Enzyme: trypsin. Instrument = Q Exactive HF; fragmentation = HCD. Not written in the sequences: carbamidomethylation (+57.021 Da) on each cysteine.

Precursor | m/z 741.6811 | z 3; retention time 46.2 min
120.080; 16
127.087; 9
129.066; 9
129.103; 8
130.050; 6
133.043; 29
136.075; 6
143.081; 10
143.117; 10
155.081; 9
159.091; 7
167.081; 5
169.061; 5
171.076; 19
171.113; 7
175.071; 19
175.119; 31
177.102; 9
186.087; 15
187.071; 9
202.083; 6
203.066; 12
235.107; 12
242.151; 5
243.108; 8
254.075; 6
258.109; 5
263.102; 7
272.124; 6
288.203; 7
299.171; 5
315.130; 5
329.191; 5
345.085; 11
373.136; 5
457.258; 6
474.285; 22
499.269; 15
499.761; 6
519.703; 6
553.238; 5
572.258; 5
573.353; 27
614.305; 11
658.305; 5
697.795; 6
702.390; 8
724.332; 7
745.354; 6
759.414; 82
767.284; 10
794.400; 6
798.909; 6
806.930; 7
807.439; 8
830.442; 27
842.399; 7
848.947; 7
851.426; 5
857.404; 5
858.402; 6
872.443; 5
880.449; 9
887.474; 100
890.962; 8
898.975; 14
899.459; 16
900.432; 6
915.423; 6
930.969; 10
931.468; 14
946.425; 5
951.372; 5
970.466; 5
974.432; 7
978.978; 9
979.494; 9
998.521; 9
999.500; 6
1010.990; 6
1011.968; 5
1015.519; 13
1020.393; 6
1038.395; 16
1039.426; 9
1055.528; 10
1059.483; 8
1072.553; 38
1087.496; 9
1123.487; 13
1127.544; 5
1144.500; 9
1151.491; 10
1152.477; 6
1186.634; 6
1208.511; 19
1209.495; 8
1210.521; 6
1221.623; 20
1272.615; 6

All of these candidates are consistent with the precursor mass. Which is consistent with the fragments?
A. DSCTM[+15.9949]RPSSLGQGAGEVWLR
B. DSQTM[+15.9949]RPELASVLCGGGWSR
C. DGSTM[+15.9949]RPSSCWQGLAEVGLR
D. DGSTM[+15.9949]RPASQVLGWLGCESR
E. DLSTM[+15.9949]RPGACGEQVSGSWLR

Which one? A, DSCTM[+15.9949]RPSSLGQGAGEVWLR. How many b and y ions match? 21 for A, 3 for B, 2 for C, 1 for D and 4 for E.

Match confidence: 0.99
Fragment matches:
129.066: int. GA
133.043: imm C(cam)
143.117: int. LG-CO
159.091: imm W
169.061: int. GE-H2O
171.113: int. LG
175.071: a2
175.119: y1
186.087: int. GQ
187.071: int. GE
203.066: b2
243.108: int. GQG
258.109: int. AGE
272.124: int. PSS
288.203: y2
299.171: int. LGQ
315.130: int. GAGE
345.085: b3-H2O
457.258: y3-NH3
474.285: y3
499.269: y9-H2O²⁺
499.761: y9-NH3²⁺
519.703: b9²⁺
573.353: y4
702.390: y5
759.414: y6
767.284: b6
806.930: y15²⁺
830.442: y7
880.449: y16²⁺
887.474: y8
898.975: y17-CH4SO²⁺
930.969: y17²⁺
931.468: y17²⁺ 13C
951.372: b8
1010.990: y18²⁺
1015.519: y9
1020.393: b9-H2O
1038.395: b9
1055.528: y10-NH3
1072.553: y10
1123.487: a10
1144.500: b11-CH4SO
1151.491: b10
1208.511: b11